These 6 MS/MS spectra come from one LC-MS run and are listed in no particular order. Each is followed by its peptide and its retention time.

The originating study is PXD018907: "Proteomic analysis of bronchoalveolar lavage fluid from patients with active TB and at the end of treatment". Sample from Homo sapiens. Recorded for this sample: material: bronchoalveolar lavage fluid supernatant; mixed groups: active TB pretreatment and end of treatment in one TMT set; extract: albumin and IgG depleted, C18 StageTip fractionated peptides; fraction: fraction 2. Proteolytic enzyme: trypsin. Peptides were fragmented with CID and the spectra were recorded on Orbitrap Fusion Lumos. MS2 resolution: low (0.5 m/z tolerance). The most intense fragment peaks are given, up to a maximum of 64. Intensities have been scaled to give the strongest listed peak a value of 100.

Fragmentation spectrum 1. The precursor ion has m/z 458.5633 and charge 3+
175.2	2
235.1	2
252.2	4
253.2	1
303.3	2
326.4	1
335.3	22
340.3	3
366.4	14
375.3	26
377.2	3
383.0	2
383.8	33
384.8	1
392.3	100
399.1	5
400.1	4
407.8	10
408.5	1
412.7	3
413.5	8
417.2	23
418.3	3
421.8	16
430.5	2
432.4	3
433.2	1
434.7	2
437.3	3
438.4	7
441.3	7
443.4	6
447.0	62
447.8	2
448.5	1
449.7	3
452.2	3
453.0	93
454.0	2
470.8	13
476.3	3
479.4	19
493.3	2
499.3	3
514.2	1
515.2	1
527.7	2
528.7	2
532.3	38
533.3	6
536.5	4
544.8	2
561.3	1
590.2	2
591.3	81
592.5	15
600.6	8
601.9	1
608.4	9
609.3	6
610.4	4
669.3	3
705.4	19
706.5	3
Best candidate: [+229.1629]-FVDNHDNQR
Estimated probability: 0.99
Interpreted peaks: 392.3 -> y6^2 | 453.0 -> p-18^3 | 591.3 -> b3 | 532.3 -> y4 | 417.2 -> y3 | 335.3 -> y5^2 | 479.4 -> b6^2 | 705.4 -> b4 | 421.8 -> b5^2 | 592.5 -> b3 13C | 533.3 -> y4 13C | 536.5 -> b7^2 | 418.3 -> y3 13C | 706.5 -> b4 13C | 499.3 -> y8^2 | 377.2 -> b1 | 476.3 -> b2 | 449.7 -> y7^2 | 669.3 -> y5 | 303.3 -> y2 | 175.2 -> y1
RT (min): 29.9

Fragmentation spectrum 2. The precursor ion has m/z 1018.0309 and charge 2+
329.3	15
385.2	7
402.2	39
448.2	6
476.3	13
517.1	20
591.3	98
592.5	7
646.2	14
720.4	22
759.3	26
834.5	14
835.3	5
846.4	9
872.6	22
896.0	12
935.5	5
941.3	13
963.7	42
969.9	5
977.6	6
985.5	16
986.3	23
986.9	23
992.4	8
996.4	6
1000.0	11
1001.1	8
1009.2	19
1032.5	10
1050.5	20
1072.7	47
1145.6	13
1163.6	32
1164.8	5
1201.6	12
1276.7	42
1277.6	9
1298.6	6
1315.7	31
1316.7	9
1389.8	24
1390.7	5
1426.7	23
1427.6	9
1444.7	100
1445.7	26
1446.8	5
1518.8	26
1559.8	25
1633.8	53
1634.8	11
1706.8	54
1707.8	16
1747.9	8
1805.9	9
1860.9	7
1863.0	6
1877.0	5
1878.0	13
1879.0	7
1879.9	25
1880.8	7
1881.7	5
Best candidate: [+229.1629]-VFDENESLLLEDNIR
Estimated probability: 0.99
Interpreted peaks: 1444.7 -> y12 | 591.3 -> b3 | 1706.8 -> y14 | 1633.8 -> b12 | 1072.7 -> y9 | 963.7 -> b6 | 1276.7 -> b9 | 402.2 -> y3 | 1163.6 -> b8 | 1315.7 -> y11 | 1445.7 -> y12 13C | 1518.8 -> b11 | 759.3 -> y6 | 1559.8 -> y13 | 1389.8 -> b10 | 1426.7 -> y12-18 | 720.4 -> b4 | 872.6 -> y7 | 1050.5 -> b7 | 1009.2 -> p-18^2 | 1707.8 -> y14 13C | 985.5 -> y8 | 329.3 -> b1 | 834.5 -> b5 | 646.2 -> y5 | 1145.6 -> b8-18 | 476.3 -> b2 | 1201.6 -> y10 | 1634.8 -> b12 13C | 1032.5 -> b7-18 | 1277.6 -> b9 13C | 1316.7 -> y11 13C | 1427.6 -> y12-18 13C | 1747.9 -> b13 | 1860.9 -> b14 | 385.2 -> y3-17 | 592.5 -> b3 13C | 448.2 -> a2 | 1298.6 -> y11-17 | 935.5 -> a6 | 1390.7 -> b10 13C
RT (min): 91.0

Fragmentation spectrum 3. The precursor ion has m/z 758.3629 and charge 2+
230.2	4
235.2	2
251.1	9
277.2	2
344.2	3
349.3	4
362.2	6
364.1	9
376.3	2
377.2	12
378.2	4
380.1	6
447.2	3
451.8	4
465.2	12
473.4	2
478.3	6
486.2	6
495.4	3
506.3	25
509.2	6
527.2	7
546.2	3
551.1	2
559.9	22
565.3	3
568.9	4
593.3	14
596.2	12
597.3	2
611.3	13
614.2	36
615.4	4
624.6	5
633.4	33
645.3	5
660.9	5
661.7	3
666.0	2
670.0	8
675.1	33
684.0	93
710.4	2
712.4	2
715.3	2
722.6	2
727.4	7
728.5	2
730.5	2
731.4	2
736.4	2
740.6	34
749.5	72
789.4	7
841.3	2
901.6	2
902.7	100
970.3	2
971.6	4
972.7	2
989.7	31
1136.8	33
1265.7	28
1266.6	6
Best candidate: [+229.1629]-TSQENISFETM
Estimated probability: 0.99
Interpreted peaks: 902.7 -> b6 | 749.5 -> p-18^2 | 614.2 -> y5 | 675.1 -> b4 | 1136.8 -> b8 | 989.7 -> b7 | 1265.7 -> b9 | 596.2 -> y5-18 | 251.1 -> y2 | 789.4 -> b5 | 527.2 -> y4 | 727.4 -> y6 | 509.2 -> y4-18 | 1266.6 -> b9 13C | 380.1 -> y3 | 362.2 -> y3-18 | 971.6 -> b7-18 | 615.4 -> y5 13C | 546.2 -> b3 | 841.3 -> y7 | 597.3 -> y5-18 13C | 728.5 -> y6 13C | 972.7 -> b7-18 13C
RT (min): 78.8

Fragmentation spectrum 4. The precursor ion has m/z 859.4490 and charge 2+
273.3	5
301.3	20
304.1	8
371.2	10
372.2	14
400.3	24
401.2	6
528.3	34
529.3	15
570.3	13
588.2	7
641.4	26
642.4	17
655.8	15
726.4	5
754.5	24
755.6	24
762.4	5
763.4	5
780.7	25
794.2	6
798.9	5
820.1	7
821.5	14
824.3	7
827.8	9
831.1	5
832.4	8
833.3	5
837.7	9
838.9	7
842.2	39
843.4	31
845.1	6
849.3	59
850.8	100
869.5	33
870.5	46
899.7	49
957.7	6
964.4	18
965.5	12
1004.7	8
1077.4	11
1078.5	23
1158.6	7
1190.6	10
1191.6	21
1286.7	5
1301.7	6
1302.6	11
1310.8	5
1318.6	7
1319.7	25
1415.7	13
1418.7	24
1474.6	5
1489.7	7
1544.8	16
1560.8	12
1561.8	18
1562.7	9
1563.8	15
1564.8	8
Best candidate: [+229.1629]-AVQLLDSSNQEER
Estimated probability: 0.99
Interpreted peaks: 850.8 -> p-18^2 | 849.3 -> y7 | 528.3 -> b3 | 869.5 -> b6 | 641.4 -> b4 | 400.3 -> b2 | 754.5 -> b5 | 301.3 -> b1 | 964.4 -> y8 | 529.3 -> b3 13C | 372.2 -> a2 | 965.5 -> y8 13C | 1077.4 -> y9 | 1190.6 -> y10 | 304.1 -> y2 | 1318.6 -> y11 | 401.2 -> b2 13C | 1301.7 -> y11-17 | 726.4 -> a5 | 273.3 -> a1 | 762.4 -> y6
RT (min): 60.0

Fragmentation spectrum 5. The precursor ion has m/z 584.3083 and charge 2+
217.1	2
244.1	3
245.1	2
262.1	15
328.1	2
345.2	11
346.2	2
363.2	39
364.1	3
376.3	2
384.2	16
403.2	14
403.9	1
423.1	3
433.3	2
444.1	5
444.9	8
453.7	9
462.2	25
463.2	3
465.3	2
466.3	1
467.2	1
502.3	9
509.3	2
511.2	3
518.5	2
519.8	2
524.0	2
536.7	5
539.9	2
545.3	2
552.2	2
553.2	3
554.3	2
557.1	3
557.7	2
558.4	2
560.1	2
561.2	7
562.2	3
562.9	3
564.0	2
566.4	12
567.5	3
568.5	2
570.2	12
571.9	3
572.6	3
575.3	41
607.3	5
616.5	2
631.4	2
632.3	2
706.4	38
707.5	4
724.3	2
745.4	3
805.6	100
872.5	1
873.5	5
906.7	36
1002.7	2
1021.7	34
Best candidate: [+229.1629]-DVYVVTDQ
Estimated probability: 0.99
Interpreted peaks: 805.6 -> b5 | 575.3 -> p-18^2 | 363.2 -> y3 | 706.4 -> b4 | 906.7 -> b6 | 1021.7 -> b7 | 462.2 -> y4 | 262.1 -> y2 | 345.2 -> b1 | 561.2 -> y5 | 607.3 -> b3 | 707.5 -> b4 13C | 562.2 -> y5 13C | 463.2 -> y4 13C | 244.1 -> y2-18 | 364.1 -> y3 13C
RT (min): 69.3

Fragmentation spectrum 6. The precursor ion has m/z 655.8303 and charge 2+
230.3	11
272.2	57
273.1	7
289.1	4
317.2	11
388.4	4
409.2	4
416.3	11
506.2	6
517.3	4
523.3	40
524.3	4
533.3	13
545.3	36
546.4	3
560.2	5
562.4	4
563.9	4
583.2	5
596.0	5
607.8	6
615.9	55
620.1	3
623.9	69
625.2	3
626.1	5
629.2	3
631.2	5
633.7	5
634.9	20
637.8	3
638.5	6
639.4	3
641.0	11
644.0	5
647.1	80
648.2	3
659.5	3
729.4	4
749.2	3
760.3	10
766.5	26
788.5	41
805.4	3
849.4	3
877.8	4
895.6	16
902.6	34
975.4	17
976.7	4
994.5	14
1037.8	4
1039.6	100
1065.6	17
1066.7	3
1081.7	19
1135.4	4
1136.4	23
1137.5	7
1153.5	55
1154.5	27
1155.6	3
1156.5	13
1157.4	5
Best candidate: [+229.1629]-SVENENYAR
Estimated probability: 0.99
Interpreted peaks: 647.1 -> p-18^2 | 788.5 -> b5 | 523.3 -> y4 | 545.3 -> b3 | 902.6 -> b6 | 766.5 -> y6 | 1136.4 -> b8 | 1065.6 -> b7 | 895.6 -> y7 | 994.5 -> y8 | 317.2 -> b1 | 416.3 -> b2 | 760.3 -> a5 | 1137.5 -> b8 13C | 506.2 -> y4-17 | 517.3 -> a3 | 524.3 -> y4 13C | 388.4 -> a2 | 409.2 -> y3 | 546.4 -> b3 13C | 1066.7 -> b7 13C
RT (min): 34.9